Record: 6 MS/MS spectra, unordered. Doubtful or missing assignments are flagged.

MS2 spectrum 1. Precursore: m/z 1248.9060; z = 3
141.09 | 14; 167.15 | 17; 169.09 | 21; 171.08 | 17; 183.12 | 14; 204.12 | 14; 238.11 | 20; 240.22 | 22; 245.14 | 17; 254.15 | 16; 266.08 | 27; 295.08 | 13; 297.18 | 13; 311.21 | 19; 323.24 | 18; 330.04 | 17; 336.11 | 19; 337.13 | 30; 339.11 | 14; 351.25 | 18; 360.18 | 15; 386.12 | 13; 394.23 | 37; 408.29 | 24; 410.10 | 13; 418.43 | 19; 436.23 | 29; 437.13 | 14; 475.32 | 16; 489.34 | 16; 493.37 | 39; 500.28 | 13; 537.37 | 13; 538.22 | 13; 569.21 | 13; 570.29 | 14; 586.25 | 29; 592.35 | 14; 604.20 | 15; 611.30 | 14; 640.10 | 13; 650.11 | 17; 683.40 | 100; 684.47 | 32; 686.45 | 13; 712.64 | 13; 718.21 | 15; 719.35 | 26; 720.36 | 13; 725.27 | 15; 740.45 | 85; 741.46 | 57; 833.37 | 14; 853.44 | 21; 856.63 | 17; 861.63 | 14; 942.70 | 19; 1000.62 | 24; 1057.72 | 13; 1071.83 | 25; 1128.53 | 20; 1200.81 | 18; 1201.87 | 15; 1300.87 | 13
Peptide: unassigned

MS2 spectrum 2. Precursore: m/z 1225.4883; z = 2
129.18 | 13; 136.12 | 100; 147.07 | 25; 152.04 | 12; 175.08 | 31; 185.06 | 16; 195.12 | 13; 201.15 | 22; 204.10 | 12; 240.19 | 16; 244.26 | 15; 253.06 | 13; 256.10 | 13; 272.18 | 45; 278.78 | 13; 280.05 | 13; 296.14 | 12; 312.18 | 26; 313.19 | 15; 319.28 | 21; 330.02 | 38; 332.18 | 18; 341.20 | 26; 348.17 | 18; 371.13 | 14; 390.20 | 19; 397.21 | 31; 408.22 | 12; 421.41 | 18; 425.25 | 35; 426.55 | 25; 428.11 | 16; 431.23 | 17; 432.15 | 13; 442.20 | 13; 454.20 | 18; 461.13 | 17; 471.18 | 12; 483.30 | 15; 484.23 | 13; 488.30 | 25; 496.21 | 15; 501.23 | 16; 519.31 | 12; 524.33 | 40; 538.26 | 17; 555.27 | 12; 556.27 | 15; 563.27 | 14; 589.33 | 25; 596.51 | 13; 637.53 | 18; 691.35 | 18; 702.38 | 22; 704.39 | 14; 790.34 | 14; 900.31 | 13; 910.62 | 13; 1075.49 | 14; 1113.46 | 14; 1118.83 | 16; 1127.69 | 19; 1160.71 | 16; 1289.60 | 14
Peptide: RDS[Phospho]LTS[Phospho]PEDELGAEVGDEAGDK (tentative, 60%); RDSLT[Phospho]S[Phospho]PEDELGAEVGDEAGDK (speculative, 35%); RDS[Phospho]LT[Phospho]SPEDELGAEVGDEAGDK (speculative, 5%)
The peaks do not settle the modification site.
Peaks accounted for (top candidate): 147.07 = y1, 319.28 = y3, 390.20 = y4, 519.31 = y5, 691.35 = y7, 790.34 = y8, 524.33 = y11^2, 1160.71 = y12, 1289.60 = y13, 272.18 = b2, 501.23 = y5-H2O, 341.20 = b3-H3PO4, 454.20 = b4-H3PO4, 555.27 = b5-H3PO4, 900.31 = b7-NH3, 129.18 = a1 or y1-H2O, 244.26 = a2 or y2-H2O

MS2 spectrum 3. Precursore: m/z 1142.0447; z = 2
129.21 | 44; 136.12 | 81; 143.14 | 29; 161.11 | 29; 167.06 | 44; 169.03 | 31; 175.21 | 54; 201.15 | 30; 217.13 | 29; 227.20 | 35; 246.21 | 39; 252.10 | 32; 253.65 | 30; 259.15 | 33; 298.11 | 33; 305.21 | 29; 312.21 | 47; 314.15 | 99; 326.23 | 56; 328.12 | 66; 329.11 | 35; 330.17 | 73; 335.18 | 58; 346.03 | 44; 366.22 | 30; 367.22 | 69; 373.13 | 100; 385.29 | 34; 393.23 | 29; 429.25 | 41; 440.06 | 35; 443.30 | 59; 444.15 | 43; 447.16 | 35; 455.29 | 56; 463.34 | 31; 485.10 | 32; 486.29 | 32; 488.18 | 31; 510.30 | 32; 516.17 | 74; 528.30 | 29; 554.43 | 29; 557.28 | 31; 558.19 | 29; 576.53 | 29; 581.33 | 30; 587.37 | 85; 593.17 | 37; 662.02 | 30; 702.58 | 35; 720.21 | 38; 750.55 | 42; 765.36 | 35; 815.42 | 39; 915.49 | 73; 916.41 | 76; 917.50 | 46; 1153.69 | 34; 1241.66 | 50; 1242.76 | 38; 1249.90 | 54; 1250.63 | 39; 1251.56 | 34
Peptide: [Gln->pyro-Glu]-QFSTSS[Phospho]IDLTPLDIDTLPTR (tentative, 40%); [Gln->pyro-Glu]-QFSTS[Phospho]SIDLTPLDIDTLPTR (tentative, 40%); [Gln->pyro-Glu]-QFST[Phospho]SSIDLTPLDIDTLPTR (speculative, 10%); [Gln->pyro-Glu]-QFSTSSIDLT[Phospho]PLDIDTLPTR (speculative, 5%)
The peaks do not settle the modification site.
Peaks accounted for (top candidate): 175.21 = y1, 373.13 = y3, 486.29 = y4, 587.37 = y5, 702.58 = y6, 815.42 = y7, 1241.66 = y11, 259.15 = b2, 346.03 = b3, 447.16 = b4, 328.12 = b3-H2O, 429.25 = b4-H2O, 516.17 = b5-H2O, 1242.76 = y11 13C

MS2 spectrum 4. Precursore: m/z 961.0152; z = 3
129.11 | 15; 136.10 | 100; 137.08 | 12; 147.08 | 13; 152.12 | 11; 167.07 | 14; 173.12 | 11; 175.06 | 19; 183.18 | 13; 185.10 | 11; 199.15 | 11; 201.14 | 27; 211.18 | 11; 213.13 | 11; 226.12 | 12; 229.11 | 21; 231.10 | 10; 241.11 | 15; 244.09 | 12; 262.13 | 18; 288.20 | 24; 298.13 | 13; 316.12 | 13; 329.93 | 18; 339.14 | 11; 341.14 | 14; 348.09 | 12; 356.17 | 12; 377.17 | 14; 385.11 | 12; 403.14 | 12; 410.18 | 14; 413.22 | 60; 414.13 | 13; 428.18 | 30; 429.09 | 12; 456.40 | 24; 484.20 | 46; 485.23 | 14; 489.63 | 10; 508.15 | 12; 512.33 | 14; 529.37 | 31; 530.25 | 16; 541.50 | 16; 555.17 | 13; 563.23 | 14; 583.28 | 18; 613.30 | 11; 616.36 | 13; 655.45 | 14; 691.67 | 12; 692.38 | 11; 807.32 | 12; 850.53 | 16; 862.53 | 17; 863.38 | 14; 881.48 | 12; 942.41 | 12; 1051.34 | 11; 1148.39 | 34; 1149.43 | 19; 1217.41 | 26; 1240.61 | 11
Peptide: VESLSDGS[Phospho]SHMAGDLPS[Phospho]DEDEGEDDK (tentative, 40%); VESLSDGSS[Phospho]HMAGDLPS[Phospho]DEDEGEDDK (speculative, 35%); VESLS[Phospho]DGSSHMAGDLPS[Phospho]DEDEGEDDK (speculative, 15%)
The peaks do not settle the modification site.
Peaks accounted for (top candidate): 147.08 = y1, 262.13 = y2, 377.17 = y3, 563.23 = y5, 692.38 = y6, 807.32 = y7, 1051.34 = y9, 229.11 = b2, 316.12 = b3, 942.41 = b9, 129.11 = y1-H2O, 244.09 = y2-H2O, 1217.41 = y11-H3PO4, 211.18 = b2-H2O, 298.13 = b3-H2O, 613.30 = b6-H2O, 1240.61 = b13-H3PO4, 201.14 = a2, 288.20 = a3

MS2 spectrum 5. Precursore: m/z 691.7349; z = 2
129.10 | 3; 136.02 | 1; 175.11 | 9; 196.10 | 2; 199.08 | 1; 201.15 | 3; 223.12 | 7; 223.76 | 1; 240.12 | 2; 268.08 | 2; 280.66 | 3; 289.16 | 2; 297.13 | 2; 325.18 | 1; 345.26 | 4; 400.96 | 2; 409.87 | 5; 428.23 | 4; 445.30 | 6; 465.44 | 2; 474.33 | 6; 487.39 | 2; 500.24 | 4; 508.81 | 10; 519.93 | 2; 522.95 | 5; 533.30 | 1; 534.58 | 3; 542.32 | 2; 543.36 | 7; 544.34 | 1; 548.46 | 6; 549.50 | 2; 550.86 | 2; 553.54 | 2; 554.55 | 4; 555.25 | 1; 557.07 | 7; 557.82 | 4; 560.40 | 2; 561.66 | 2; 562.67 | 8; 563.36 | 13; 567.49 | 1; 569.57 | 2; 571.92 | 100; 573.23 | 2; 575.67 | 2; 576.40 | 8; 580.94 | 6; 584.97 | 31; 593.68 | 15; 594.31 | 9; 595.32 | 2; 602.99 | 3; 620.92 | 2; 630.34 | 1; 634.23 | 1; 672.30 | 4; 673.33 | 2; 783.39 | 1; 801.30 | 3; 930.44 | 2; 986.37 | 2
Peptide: TS[Phospho]S[Phospho]EEEDNRR (tentative, 55%); T[Phospho]SS[Phospho]EEEDNRR (tentative, 40%); T[Phospho]S[Phospho]SEEEDNRR (speculative, 5%)
The peaks do not settle the modification site.
Peaks accounted for (top candidate): 175.11 = y1, 445.30 = y3, 560.40 = y4, 345.26 = y5^2, 409.87 = y6^2, 474.33 = y7^2, 428.23 = y3-NH3, 543.36 = y4-NH3, 672.30 = y5-NH3, 801.30 = y6-NH3, 508.81 = y8-H3PO4^2, 544.34 = y4-NH3 13C, 673.33 = y5-NH3 13C

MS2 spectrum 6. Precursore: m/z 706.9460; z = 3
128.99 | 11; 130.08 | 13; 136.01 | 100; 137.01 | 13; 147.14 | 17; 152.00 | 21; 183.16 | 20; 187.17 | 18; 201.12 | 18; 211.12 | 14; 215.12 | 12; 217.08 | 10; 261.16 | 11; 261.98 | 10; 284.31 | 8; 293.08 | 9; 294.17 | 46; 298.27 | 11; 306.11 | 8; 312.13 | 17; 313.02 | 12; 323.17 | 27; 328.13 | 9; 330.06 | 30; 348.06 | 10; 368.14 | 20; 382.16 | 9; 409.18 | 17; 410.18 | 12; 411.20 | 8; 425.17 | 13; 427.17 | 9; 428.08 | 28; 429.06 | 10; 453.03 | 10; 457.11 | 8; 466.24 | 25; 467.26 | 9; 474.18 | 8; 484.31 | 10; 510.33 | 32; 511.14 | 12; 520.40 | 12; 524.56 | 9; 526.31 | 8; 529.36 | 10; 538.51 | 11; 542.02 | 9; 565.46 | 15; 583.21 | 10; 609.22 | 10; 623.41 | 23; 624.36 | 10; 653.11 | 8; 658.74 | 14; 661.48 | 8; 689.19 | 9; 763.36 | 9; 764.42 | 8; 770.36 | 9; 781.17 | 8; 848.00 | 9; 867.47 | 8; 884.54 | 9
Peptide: EVS[Phospho]ADVS[Phospho]EEENFLTDFK (firm, 99%)
Peaks accounted for: 147.14 = y1, 294.17 = y2, 409.18 = y3, 510.33 = y4, 623.41 = y5, 770.36 = y6, 884.54 = y7, 130.08 = y1-NH3, 867.47 = y7-NH3, 211.12 = b2-H2O, 484.31 = b5-H3PO4, 583.21 = b6-H3PO4, 201.12 = a2, 368.14 = a3, 511.14 = y4 13C, 624.36 = y5 13C

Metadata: Organism of origin: Mus musculus. The mass spectrometer used for acquisition was Orbitrap Fusion Lumos. Fragment masses are of low resolution, good to about 0.5 m/z.